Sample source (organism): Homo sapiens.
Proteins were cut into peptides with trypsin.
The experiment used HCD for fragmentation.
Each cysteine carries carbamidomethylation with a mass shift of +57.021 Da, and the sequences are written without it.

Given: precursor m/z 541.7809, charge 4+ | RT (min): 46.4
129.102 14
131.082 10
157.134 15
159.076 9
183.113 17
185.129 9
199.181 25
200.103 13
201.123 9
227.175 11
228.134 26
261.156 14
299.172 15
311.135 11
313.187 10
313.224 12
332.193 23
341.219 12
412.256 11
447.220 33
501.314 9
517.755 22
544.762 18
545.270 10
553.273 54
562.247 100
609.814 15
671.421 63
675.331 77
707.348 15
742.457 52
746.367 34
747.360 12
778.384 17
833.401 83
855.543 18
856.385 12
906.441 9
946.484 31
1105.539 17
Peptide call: LVHNNEAQQAIISALDDANK
Chance of being right: 99%
PTMs: none | Formula: C91H150N28O33 | Precursor mass error: +1.1 ppm | Intensity explained: 73% | Precursor neutral mass: 2163.094 Da
Peak identities:
261.156	y2
131.082	y2(2+)
332.193	y3
447.220	y4
562.247	y5
675.331	y6
746.367	y7
833.401	y8
946.484	y9
707.348	b6
778.384	b7
906.441	b8
517.755	b9(2+)
1105.539	b10
553.273	b10(2+)
609.814	b11(2+)
129.102	y1-18
544.762	b10-17(2+)
157.134	int AI-28
159.076	int SA
183.113	int IS-18
185.129	int AI
199.181	int II-28
200.103	int AQ
201.123	int IS
227.175	int II
313.187	int QAI